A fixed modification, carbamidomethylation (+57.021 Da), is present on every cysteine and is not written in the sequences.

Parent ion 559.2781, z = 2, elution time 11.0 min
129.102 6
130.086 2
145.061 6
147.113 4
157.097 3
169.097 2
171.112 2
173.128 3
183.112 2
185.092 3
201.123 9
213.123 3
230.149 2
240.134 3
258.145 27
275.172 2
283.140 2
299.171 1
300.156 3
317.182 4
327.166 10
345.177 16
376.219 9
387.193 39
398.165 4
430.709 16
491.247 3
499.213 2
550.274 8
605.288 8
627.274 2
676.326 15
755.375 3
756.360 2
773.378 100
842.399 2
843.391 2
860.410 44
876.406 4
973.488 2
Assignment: SGLSPANDTGAK - confident, 99%
Calculated monoisotopic mass: 1116.5411 Da
Matched intensity: 95%
Bond coverage: 9 of 11
Species: Mus musculus
Measured neutral mass: 1116.542 Da
Annotated peaks: 129.102 y1-H2O, 130.086 y1-NH3, 145.061 b2, 147.113 y1, 157.097 internal SP-CO, 169.097 internal PA, 171.112 internal GL, 185.092 internal SP, 201.123 y2-NH3, 230.149 a3, 240.134 b3-H2O, 258.145 b3, 275.172 y3, 283.140 internal PAN, 317.182 a4, 327.166 b4-H2O, 345.177 b4, 376.219 y4, 387.193 y8^2+, 398.165 internal PAND, 430.709 y9^2+, 491.247 y5, 499.213 internal PANDT, 550.274 precursor-H2O^2+, 605.288 y6, 676.326 y7, 755.375 y8-H2O, 756.360 y8-NH3, 773.378 y8, 842.399 y9-H2O, 843.391 b9, 860.410 y9, 973.488 y10

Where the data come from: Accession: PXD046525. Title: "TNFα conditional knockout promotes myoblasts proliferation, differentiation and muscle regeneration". This one is from Mus musculus. The peptides come from proteins digested with trypsin. The measurements used Orbitrap Exploris 480 as the mass spectrometer and HCD for fragmentation.